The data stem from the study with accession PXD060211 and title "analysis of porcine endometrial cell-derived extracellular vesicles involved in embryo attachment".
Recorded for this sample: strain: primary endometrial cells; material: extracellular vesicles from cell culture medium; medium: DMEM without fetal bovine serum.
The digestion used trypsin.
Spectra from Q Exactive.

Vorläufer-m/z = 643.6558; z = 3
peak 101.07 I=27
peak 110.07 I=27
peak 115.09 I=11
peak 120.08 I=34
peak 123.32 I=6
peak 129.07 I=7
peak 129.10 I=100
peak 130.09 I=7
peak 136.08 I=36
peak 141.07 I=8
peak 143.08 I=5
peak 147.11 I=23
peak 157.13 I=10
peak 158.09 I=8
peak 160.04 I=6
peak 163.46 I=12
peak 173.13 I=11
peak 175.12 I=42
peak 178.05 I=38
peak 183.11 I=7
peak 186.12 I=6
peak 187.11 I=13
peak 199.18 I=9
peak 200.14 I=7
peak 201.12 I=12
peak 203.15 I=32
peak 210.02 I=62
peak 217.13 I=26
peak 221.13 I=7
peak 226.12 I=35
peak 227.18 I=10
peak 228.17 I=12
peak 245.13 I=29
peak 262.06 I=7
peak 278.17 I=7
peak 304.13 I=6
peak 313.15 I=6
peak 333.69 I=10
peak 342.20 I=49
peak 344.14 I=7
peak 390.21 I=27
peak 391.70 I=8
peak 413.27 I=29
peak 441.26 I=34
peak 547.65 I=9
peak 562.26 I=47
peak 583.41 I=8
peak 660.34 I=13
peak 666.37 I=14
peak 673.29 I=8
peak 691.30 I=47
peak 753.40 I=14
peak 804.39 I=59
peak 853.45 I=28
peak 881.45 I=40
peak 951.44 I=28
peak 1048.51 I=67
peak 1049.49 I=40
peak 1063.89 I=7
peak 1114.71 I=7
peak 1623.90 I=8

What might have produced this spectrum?
ANRVPQSQPFLEGDNTR [0.99]

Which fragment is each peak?
175.12 y1 | 390.21 y3 | 562.26 y5 | 691.30 y6 | 804.39 y7 | 951.44 y8 | 1048.51 y9 | 441.26 b4 | 221.13 b4(2+) | 666.37 b6 | 333.69 b6(2+) | 753.40 b7 | 881.45 b8 | 673.29 y6-18 | 158.09 a2 | 313.15 internal PQS | 101.07 imm Q | 120.08 imm F

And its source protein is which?
Uncharacterized protein (C8H4orf19, A0A8D1VWS1), residues 131 to 147.

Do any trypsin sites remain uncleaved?
The peptide has 1, after R3.

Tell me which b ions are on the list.
b4, b6, b7 and b8.

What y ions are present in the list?
y1, y3, y5, y6, y7, y8 and y9.